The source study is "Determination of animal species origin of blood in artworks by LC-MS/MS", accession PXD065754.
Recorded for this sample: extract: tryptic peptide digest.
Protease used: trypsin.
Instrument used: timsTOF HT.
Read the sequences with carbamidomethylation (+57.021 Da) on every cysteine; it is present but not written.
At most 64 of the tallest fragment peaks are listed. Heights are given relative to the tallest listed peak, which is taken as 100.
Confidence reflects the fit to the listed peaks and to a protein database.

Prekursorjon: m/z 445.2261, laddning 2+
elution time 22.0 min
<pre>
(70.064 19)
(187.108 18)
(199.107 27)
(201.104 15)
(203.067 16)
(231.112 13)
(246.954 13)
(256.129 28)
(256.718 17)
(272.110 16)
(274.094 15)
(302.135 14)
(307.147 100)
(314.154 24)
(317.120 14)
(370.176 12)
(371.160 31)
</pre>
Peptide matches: none found
Precursor neutral mass: 888.438 Da